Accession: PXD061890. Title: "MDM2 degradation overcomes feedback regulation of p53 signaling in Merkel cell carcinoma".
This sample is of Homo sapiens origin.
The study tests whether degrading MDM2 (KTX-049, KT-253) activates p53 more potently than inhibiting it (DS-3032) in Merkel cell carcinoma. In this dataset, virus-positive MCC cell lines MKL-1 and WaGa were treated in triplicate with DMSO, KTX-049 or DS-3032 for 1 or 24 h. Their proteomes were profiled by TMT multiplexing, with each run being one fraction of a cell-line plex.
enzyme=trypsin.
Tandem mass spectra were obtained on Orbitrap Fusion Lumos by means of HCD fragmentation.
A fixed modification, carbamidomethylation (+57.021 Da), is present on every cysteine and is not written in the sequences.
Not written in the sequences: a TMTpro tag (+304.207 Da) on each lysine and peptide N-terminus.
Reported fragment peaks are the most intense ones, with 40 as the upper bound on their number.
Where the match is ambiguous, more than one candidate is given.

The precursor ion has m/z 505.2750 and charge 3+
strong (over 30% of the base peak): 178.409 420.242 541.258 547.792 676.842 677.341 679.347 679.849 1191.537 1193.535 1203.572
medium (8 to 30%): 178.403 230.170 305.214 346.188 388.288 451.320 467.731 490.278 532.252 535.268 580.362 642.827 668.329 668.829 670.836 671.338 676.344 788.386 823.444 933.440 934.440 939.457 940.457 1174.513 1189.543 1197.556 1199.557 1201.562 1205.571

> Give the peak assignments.
- tag ion, 305.214
- b3++, 346.188
- b1, 420.242
- y1, 451.320
- b5++, 467.731
- y5++, 490.278
- b6++, 532.252
- b2, 535.268
- y6++, 547.792
- y2, 580.362
- b4-NH3, 788.386
- y4, 823.444

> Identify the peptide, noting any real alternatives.
* DDRNEEK | secure

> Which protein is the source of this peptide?
Ezrin (EZR, P15311), residues 510 to 516.